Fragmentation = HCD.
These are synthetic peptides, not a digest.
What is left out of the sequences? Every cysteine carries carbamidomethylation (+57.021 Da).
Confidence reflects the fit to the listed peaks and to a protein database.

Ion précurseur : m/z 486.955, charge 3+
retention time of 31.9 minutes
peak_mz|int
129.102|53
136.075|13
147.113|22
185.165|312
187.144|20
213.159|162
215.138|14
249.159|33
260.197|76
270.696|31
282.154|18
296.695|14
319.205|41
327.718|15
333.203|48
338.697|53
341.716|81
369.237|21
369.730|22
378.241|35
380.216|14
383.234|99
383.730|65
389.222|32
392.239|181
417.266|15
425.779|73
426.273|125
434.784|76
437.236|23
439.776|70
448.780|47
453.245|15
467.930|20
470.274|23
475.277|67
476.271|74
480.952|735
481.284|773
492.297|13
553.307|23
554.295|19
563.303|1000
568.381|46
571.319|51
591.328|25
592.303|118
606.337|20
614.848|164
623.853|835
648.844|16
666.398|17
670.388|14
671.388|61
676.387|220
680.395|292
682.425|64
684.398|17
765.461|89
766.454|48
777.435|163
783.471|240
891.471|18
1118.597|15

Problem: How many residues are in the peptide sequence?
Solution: Number of residues: 13.

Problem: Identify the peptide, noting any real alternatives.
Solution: VIKNINTISSELK 99%

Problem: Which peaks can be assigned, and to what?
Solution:
563.303 y(5)
623.853 y(11)++
481.284 prec-NH3+++
480.952 prec-H2O+++
185.165 a(2)
680.395 y(12)++
783.471 b(7)
676.387 y(6)
392.239 b(7)++
614.848 y(11)-H2O++
777.435 y(7)
213.159 b(2)
383.234 b(7)-H2O++
765.461 b(7)-H2O
341.716 b(6)++
260.197 y(2)
476.271 y(4)
439.776 b(8)-H2O++
383.730 b(7)-NH3++
682.425 b(6)
671.388 y(12)-H2O++
338.697 y(6)++
129.102 y(1)-H2O
333.203 b(6)-NH3++
448.780 b(8)++
568.381 b(5)
389.222 y(7)++
591.328 b(11)-H2O++
437.236 y(8)-H2O++
470.274 int(KNIN)
147.113 y(1)
187.144 int(TI-CO)
282.154 y(5)++
891.471 y(8)
1118.597 y(10)
215.138 int(TI)
380.216 y(7)-H2O++
492.297 b(9)++